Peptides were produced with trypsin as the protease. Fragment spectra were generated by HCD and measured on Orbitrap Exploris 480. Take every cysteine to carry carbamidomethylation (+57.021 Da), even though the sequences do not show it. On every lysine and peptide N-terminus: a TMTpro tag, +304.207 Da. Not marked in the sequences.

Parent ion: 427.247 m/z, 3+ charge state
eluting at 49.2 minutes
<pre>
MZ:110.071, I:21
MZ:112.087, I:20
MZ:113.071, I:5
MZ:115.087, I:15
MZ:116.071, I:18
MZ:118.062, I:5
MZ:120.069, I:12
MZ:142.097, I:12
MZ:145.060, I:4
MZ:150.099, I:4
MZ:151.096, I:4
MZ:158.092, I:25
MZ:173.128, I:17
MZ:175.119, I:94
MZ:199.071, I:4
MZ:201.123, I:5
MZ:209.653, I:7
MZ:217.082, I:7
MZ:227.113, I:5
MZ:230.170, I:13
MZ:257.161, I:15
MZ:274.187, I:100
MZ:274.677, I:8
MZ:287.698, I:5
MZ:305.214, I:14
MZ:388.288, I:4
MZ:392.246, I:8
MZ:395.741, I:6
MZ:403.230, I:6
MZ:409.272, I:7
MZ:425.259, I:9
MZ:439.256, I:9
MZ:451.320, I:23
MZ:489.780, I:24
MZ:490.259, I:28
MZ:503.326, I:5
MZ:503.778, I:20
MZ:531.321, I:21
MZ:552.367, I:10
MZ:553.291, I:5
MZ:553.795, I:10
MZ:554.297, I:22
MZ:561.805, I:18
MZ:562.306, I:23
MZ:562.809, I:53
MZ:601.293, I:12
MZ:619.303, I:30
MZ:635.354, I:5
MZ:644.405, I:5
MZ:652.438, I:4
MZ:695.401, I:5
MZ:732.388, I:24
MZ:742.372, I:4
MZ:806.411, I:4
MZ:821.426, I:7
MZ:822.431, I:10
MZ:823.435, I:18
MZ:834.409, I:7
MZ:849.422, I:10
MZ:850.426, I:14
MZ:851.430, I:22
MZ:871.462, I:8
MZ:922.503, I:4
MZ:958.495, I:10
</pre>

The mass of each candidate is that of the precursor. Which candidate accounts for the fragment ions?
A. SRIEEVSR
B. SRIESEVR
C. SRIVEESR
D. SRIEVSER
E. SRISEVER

Candidate B. Matched b and y ions per candidate: 7 for A, 11 for B, 5 for C, 7 for D and 7 for E.

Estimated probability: 0.99
Annotated peaks: immonium R-NH3 at 112.087; y1-NH3 at 158.092; y1 at 175.119; int. ES-H2O at 199.071; int. ES at 217.082; y2-NH3 at 257.161; y2 at 274.187; b2^2+ at 274.677; tag ion at 305.214; b1 at 392.246; b4^2+ at 395.741; y3 at 403.230; b5^2+ at 439.256; y4 at 490.259; b6^2+ at 503.778; b2-NH3 at 531.321; y5-H2O at 601.293; y5 at 619.303; b3-NH3 at 644.405; y6 at 732.388; y7-NH3 at 871.462